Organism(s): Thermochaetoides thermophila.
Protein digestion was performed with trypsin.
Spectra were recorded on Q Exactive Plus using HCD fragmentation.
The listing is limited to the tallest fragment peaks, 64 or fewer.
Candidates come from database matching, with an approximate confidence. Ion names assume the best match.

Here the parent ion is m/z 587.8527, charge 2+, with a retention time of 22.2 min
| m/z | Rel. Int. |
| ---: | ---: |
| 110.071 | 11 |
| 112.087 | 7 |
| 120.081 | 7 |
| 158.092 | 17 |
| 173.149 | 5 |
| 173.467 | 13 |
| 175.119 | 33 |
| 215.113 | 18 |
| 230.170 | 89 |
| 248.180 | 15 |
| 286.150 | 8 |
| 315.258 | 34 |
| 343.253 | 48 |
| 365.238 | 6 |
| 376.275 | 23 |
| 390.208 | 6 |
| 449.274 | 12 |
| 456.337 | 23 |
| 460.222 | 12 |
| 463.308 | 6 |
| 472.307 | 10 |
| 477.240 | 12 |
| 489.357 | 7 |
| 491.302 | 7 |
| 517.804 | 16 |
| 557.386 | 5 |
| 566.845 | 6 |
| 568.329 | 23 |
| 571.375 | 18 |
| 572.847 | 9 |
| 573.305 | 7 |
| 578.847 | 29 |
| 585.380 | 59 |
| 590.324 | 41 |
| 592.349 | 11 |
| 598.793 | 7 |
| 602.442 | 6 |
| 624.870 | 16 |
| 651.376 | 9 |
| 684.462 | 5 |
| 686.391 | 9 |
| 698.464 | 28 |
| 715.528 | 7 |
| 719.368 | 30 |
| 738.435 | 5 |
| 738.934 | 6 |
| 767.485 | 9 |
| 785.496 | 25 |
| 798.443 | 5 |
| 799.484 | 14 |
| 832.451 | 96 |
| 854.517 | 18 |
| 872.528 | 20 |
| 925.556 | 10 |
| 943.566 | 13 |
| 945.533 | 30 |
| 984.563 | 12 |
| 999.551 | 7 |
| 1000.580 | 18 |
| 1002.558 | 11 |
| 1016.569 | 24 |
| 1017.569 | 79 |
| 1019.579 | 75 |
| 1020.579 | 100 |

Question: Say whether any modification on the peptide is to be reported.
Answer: Yes. Modification entry: a TMT 6/10/11-plex tag on the N-terminus.

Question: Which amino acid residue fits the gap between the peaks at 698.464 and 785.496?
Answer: The peaks are 87.032 apart, matching serine (S) with residue mass 87.032.

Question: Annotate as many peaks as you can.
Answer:
- y1, 175.12
- y4, 390.21
- y5, 477.24
- y6, 590.32
- y7, 719.37
- y8, 832.45
- b1, 343.25
- b2, 456.34
- b3, 585.38
- b4, 698.46
- b5, 785.50
- b6, 872.53
- b7, 943.57
- b8, 1000.58
- y1-NH3, 158.09
- y2-NH3, 215.11
- y3-NH3, 286.15
- b5-H2O, 767.49
- b6-H2O, 854.52
- b7-H2O, 925.56
- a1, 315.26
- a3, 557.39
- prec-H2O²⁺, 578.85
- Imm-R-NH3, 112.09
- tag ion, 230.17

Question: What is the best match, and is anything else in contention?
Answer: [TMT6plex]-ILELSSAGR
Est. probability: 99%

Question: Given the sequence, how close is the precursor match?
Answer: Calc. m/z 587.8533, error -1.0 ppm.

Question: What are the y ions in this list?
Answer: y1, y4, y5, y6, y7 and y8.